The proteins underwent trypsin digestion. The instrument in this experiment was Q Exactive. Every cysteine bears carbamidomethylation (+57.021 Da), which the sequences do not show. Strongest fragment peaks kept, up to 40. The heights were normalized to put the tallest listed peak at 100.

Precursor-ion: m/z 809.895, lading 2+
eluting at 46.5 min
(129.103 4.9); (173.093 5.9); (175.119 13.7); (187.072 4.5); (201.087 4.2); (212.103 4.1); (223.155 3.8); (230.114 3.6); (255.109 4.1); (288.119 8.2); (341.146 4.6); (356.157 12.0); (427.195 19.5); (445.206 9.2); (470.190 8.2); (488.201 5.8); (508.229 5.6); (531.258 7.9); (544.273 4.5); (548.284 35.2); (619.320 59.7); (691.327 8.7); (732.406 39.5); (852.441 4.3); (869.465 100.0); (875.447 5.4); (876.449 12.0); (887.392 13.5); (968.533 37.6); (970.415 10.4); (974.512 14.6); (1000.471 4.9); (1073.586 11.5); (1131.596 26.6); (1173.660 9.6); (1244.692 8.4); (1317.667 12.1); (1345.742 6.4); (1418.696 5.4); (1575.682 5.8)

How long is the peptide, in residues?
The peptide has 14 residues.

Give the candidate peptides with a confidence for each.
EATGEYVHIAPFER
Estimated confidence: high, 99%

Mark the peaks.
a2 = 173.09; y1 = 175.12; internal GE = 187.07; b2 = 201.09; internal ATG-18 = 212.10; internal ATG = 230.11; internal TGE = 288.12; b4-18 = 341.15; internal APFE = 445.21; b5-18 = 470.19; b5 = 488.20; y4-17 = 531.26; y4 = 548.28; y5 = 619.32; y6 = 732.41; y7-17 = 852.44; y7 = 869.47; b8 = 887.39; y8 = 968.53; b9 = 1000.47; y9 = 1131.60; y11 = 1317.67